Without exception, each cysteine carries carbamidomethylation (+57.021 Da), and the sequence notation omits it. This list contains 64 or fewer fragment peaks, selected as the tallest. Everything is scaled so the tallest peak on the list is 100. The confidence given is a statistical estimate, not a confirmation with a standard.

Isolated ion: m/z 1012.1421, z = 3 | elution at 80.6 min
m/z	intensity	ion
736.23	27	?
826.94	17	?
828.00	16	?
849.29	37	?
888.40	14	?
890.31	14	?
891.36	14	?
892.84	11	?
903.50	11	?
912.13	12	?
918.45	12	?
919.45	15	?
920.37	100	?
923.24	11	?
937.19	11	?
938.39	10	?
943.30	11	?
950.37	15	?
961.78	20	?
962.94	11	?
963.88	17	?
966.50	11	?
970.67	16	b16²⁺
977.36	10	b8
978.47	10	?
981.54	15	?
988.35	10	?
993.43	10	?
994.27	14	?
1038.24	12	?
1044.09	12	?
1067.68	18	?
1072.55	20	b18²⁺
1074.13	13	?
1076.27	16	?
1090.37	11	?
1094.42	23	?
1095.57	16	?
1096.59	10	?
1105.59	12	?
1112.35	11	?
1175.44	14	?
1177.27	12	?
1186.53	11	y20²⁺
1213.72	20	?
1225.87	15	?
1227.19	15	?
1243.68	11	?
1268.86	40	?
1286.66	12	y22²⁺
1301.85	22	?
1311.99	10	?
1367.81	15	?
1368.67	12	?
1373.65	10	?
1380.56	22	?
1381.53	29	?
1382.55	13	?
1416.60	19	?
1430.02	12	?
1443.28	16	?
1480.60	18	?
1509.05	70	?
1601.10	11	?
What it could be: {"LWYTVDKAPDAWDYSQGFVN[Deamidated]EEMIR": 0.40, "LWYTVDKAPDAWDYSQGFVNEEMIR[Deamidated]": 0.35, "LWYTVDKAPDAWDYSQGFVNEEMIR with an M+1 precursor": 0.15}
Observed mass: 3033.404 Da

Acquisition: Enzymatic digestion was performed using trypsin. Fragmentation by CID. Fragment tolerance: 0.5 m/z.